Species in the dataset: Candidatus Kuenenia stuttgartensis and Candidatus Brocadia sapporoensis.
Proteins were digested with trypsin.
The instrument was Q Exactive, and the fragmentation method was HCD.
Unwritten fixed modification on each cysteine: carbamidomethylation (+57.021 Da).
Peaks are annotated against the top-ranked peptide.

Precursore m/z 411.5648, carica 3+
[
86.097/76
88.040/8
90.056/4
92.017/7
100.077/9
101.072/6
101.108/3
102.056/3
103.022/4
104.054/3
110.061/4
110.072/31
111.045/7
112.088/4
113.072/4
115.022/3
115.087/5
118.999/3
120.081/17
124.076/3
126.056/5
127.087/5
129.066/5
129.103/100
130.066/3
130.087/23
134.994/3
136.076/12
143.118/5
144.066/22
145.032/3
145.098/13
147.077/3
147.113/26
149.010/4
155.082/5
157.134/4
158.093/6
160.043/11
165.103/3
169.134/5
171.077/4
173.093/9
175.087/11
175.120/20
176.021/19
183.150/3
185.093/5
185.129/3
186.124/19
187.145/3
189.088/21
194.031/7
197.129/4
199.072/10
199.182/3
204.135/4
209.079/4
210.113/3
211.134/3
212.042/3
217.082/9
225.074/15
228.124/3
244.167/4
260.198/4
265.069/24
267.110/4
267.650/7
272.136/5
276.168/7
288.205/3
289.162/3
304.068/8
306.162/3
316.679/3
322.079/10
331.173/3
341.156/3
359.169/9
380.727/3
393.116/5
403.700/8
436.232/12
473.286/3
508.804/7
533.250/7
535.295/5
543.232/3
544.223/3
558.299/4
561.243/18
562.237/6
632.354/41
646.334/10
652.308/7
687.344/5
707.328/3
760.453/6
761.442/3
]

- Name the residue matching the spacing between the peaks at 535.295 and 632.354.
  The residue matching the gap of 97.059 is proline (P), residue mass 97.053.

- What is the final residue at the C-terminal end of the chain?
  Arginine [R].

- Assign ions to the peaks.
  - y1 +R, 175.120
- y2 +N, 289.162
- y3 +F, 436.232
- y4 +V, 535.295
- y5 +P, 632.354
- y5++, 316.679
- y6 +K, 760.453
- y6++, 380.727
- y8++ +GK, 473.286
- y9++ +A, 508.804
- b2 +DT, 217.082
- y1-NH3, 158.093
- y2-NH3, 272.136
- b2-H2O, 199.072
- a1, 88.040
- a2, 189.088
- immonium K, 101.108
- immonium R-NH3, 112.088
- immonium F, 120.081

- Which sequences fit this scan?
  DTAGKKPVFNR (0.99)

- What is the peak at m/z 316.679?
  That peak, m/z 316.679, is y5++: the last 5 residues (PVFNR), charge 2+.

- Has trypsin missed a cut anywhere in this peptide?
  Yes: after K5 (1 in all).

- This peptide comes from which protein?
  Glutamine--tRNA ligase (glnS, Q1PWN9, Kuenenia stuttgartiensis), residues 540 to 550.